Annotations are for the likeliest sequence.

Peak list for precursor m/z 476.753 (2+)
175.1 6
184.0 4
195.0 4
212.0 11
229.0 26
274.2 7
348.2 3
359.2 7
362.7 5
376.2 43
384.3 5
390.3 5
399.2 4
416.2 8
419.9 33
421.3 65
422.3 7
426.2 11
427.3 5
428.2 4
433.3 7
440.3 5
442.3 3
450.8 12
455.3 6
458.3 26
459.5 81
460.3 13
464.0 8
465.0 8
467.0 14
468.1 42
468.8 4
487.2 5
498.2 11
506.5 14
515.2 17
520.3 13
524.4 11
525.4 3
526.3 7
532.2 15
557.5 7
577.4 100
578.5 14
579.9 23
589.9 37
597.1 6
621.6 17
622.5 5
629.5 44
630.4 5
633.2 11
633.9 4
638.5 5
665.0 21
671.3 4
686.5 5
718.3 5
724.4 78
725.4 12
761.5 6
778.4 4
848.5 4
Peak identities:
ion	m/z
y1	175.1
b2-NH3	212.0
b2	229.0
y2	274.2
a3	348.2
b3-NH3	359.2
y6(2+)	362.7
b3	376.2
b4-NH3	416.2
y7(2+)	419.9
y3	421.3
y3 iso1	422.3
b4	433.3
precursor-H2O(2+)	468.1
b5-NH3	515.2
y4	520.3
b5	532.2
y5	577.4
y5 iso1	578.5
y6	724.4
y6 iso1	725.4
b7	778.4
Match: NNFGVFVR
Match confidence: near certain, 99%
Elemental formula: C44H65N13O11
Theoretical neutral mass: 951.4926 Da
Backbone bonds with an ion: 7 of 7
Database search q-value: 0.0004
Observed mass: 951.491 Da
Stretches of unproven order: none

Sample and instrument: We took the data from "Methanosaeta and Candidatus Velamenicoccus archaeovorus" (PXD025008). Differential ultracentrifugation (10 000 S and 100 S), protein extraction, SDS-PAGE with 10 slices per lane, in-gel trypsin digestion, C18 ZipTip cleanup, Easy-nLC II nano-HPLC with LTQ Orbitrap Velos MS/MS. Sample details: run type: fraction series; organism: Methanosaeta and Candidatus Velamenicoccus archaeovorus (enrichment culture); material: cells; medium: methanogenic medium with limonene as carbon source; extract: 10 000 S pellet (10kS cells); fraction: gel slice 04. The digest was prepared with trypsin. The instrument in this experiment was LTQ Orbitrap Velos; ions were fragmented by CID. MS2 resolution: low (0.5 m/z tolerance).